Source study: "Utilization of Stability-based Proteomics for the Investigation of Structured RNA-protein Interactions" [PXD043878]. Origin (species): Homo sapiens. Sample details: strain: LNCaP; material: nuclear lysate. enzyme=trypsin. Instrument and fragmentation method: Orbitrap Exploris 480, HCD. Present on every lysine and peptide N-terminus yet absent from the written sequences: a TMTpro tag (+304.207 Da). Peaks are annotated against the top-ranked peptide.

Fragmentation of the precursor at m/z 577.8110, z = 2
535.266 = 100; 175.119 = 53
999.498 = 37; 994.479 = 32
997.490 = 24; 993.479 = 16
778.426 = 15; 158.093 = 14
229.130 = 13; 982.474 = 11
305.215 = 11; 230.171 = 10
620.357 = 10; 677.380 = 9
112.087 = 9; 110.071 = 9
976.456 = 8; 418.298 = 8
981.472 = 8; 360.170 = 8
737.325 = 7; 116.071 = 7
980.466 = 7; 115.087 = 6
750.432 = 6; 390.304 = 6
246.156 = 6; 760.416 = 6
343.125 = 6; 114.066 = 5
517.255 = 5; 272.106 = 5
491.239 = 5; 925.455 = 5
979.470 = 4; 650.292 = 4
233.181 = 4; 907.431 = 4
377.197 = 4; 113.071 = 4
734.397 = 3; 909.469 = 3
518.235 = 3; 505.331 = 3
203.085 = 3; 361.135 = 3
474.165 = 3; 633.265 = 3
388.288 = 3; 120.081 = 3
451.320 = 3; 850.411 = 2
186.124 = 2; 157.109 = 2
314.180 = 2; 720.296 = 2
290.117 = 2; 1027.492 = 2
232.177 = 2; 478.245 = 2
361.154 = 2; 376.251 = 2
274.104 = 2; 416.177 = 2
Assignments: 175.119 = y1, 246.156 = y2, 377.197 = y3, 478.245 = y4, 535.266 = y5, 650.292 = y6, 737.325 = y7, 418.298 = b1, 505.331 = b2, 620.357 = b3, 677.380 = b4, 778.426 = b5, 909.469 = b6, 157.109 = y1-H2O, 158.093 = y1-NH3, 229.130 = y2-NH3, 360.170 = y3-NH3, 517.255 = y5-H2O, 518.235 = y5-NH3, 633.265 = y6-NH3, 720.296 = y7-NH3, 760.416 = b5-H2O, 390.304 = a1, 750.432 = a5, 203.085 = int MA, 272.106 = int GTM-H2O, 274.104 = int DGT, 290.117 = int GTM, 361.135 = int SDGT, 361.154 = int GTMA, 112.087 = imm R-NH3, 305.215 = intact tag
Proposed sequence: LSDGTMAR
Certainty: confident
PTMs: only the fixed ones | Molecular formula: C41[13C]7H84N12[15N]2O16S | Calculated monoisotopic mass: 1153.6086 Da | Intensity explained: 58% | Cleavages seen: 7 of 7 | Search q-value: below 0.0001 | Protein: DNA (cytosine-5)-methyltransferase 1 (DNMT1, P26358) | Protein positions: 1446-1453 | Species: Homo sapiens | Measured neutral mass: 1153.607 Da | Stretches of unproven order: none